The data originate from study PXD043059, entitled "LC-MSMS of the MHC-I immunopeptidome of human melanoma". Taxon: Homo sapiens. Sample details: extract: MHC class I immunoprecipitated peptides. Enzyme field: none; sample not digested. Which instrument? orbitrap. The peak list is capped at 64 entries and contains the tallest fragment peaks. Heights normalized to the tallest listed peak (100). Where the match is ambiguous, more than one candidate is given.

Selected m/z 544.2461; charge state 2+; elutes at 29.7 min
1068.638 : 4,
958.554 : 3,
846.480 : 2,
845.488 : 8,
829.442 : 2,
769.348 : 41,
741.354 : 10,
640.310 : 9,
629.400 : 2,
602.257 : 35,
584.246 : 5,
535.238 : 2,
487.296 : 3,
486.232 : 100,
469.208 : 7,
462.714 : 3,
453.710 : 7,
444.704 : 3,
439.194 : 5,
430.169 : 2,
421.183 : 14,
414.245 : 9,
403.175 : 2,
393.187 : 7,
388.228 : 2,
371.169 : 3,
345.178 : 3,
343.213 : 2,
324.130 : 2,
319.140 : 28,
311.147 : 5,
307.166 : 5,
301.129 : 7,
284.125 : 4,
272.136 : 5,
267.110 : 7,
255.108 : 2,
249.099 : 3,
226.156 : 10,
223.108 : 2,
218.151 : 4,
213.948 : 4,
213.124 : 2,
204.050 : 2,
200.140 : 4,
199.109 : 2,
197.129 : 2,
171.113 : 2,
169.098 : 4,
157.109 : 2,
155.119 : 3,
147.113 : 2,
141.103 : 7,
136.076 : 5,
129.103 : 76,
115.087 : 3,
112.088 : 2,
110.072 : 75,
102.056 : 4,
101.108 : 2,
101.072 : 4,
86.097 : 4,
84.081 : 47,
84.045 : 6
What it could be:
* RDVDPGEHY - almost certain, 99%
Modified residues: none | Chemical formula: C46H66N14O17 | Mass error: +4.2 ppm | Share of listed intensity explained: 60% | Species: Homo sapiens | Observed mass: 1086.478 Da | Order taken from the database: R1-D2, V3-D4, P5-G6
Ions assigned:
1068.638 : 4 [unassigned],
958.554 : 3 [unassigned],
846.480 : 2 [unassigned],
845.488 : 8 [unassigned],
829.442 : 2 [unassigned],
769.348 : 41 [b7],
741.354 : 10 [a7],
640.310 : 9 [b6],
629.400 : 2 [unassigned],
602.257 : 35 [y5],
584.246 : 5 [y5-H2O],
535.238 : 2 [p-H2O++],
487.296 : 3 [unassigned],
486.232 : 100 [b4],
469.208 : 7 [b4-NH3],
462.714 : 3 [unassigned],
453.710 : 7 [b8++],
444.704 : 3 [b8-H2O++],
439.194 : 5 [unassigned],
430.169 : 2 [y3-H2O],
421.183 : 14 [PGEH internal],
414.245 : 9 [unassigned],
403.175 : 2 [unassigned],
393.187 : 7 [unassigned],
388.228 : 2 [unassigned],
371.169 : 3 [unassigned],
345.178 : 3 [unassigned],
343.213 : 2 [a3],
324.130 : 2 [GEH internal],
319.140 : 28 [y2],
311.147 : 5 [unassigned],
307.166 : 5 [unassigned],
301.129 : 7 [y2-H2O],
284.125 : 4 [PGE internal],
272.136 : 5 [b2],
267.110 : 7 [EH internal],
255.108 : 2 [b2-NH3],
249.099 : 3 [EH-H2O internal],
226.156 : 10 [unassigned],
223.108 : 2 [unassigned],
218.151 : 4 [unassigned],
213.948 : 4 [unassigned],
213.124 : 2 [unassigned],
204.050 : 2 [unassigned],
200.140 : 4 [unassigned],
199.109 : 2 [unassigned],
197.129 : 2 [unassigned],
171.113 : 2 [unassigned],
169.098 : 4 [unassigned],
157.109 : 2 [unassigned],
155.119 : 3 [unassigned],
147.113 : 2 [unassigned],
141.103 : 7 [unassigned],
136.076 : 5 [Y immonium],
129.103 : 76 [unassigned],
115.087 : 3 [unassigned],
112.088 : 2 [R-NH3 immonium],
110.072 : 75 [H immonium],
102.056 : 4 [E immonium],
101.108 : 2 [unassigned],
101.072 : 4 [unassigned],
86.097 : 4 [unassigned],
84.081 : 47 [unassigned],
84.045 : 6 [E-H2O immonium]